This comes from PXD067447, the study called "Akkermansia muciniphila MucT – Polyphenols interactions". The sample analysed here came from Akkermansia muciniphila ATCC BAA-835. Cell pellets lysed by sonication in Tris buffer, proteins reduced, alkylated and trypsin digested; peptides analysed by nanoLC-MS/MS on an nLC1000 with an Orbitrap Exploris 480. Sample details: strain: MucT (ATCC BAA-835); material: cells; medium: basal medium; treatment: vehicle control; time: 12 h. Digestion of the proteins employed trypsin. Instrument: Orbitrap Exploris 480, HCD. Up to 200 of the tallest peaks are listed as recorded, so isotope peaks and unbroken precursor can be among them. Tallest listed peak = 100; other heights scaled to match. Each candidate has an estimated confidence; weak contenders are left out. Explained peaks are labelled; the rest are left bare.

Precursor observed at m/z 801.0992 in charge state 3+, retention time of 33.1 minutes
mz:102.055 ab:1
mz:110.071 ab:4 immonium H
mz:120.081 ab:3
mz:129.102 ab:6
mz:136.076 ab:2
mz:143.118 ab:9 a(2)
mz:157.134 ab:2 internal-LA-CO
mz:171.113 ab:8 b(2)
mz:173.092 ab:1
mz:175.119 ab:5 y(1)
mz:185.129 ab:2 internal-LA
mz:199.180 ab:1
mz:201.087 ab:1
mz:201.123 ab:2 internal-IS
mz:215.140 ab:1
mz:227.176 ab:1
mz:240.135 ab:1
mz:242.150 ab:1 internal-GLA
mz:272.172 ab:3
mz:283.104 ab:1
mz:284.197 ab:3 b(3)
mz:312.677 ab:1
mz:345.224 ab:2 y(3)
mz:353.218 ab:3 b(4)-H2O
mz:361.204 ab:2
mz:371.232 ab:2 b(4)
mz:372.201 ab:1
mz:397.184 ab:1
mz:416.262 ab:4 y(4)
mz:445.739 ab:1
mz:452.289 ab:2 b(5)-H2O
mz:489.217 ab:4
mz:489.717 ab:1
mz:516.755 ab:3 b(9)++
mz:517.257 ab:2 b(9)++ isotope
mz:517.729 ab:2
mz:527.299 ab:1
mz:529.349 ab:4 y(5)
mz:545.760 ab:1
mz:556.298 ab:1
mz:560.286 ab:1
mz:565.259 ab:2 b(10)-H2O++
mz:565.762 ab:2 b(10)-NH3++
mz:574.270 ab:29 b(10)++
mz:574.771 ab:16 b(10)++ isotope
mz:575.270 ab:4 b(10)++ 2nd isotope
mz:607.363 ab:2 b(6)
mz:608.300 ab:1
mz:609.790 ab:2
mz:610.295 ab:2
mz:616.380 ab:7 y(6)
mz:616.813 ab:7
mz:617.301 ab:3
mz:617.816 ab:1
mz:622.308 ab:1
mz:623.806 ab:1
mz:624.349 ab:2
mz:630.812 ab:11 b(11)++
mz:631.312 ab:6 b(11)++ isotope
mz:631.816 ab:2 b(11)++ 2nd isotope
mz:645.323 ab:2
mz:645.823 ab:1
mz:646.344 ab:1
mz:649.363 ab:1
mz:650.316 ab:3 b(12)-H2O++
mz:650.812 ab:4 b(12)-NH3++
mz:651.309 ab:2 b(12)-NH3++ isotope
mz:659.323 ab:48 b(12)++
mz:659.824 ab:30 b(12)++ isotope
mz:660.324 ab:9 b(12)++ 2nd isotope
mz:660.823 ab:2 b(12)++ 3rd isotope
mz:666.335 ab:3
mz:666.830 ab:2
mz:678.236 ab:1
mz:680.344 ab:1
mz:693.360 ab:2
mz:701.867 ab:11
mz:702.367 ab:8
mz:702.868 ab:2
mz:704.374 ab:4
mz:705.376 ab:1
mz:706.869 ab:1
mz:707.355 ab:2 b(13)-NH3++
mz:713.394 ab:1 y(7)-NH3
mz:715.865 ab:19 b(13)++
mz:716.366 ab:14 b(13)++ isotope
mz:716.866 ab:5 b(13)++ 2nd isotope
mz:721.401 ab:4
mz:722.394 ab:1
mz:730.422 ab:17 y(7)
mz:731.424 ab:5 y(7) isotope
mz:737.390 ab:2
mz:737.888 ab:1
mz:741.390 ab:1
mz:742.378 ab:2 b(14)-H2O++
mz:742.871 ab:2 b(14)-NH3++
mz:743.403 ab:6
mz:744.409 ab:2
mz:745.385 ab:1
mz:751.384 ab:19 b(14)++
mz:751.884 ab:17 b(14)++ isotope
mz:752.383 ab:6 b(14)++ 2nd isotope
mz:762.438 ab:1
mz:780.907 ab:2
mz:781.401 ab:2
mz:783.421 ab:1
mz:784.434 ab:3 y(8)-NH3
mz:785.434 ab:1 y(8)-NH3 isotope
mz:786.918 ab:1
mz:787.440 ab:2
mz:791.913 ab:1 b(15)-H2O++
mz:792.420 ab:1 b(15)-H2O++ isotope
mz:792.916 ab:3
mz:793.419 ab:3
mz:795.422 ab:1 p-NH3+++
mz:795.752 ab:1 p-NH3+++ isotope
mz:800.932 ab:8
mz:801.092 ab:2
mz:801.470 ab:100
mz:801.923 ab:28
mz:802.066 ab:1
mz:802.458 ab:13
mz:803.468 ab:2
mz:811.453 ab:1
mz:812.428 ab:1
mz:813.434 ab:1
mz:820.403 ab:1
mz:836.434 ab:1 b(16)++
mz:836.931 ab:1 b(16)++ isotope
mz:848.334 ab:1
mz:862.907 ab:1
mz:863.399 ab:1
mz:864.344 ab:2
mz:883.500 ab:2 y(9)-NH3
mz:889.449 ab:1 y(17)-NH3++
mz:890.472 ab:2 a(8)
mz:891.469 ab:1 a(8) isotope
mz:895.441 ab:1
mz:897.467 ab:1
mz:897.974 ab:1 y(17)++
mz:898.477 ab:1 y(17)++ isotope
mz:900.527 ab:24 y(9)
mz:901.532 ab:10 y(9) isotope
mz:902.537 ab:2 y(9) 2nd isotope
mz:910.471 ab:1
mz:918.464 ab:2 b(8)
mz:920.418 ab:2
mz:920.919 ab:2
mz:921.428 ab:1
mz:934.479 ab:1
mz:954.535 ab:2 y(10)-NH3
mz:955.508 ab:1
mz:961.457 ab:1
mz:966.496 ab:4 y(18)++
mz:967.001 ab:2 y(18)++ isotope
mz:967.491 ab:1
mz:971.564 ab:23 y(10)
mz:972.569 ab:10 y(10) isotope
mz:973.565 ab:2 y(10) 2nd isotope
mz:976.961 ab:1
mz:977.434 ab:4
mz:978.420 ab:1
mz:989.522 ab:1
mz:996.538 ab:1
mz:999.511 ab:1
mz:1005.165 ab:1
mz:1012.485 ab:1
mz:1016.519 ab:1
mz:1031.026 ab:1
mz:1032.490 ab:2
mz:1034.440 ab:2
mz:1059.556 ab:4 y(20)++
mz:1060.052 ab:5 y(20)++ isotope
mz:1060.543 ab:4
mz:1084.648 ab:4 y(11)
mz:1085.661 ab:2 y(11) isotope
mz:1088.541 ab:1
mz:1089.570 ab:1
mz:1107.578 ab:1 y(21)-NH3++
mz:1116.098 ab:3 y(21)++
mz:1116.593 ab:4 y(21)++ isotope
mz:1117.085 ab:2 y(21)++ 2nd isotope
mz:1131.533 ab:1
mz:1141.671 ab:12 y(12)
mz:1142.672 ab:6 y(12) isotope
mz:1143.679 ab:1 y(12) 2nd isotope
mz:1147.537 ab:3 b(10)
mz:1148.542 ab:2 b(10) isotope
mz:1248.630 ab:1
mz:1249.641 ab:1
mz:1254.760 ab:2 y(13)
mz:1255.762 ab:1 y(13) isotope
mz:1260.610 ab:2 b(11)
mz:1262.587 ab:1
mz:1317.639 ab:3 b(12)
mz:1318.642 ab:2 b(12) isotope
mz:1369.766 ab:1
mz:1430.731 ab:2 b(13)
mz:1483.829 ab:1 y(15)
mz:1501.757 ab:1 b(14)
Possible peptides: {"AVISVHC[+71.0371]HNDLGLAVANSLAAVR": 0.75, "something unlisted": 0.25}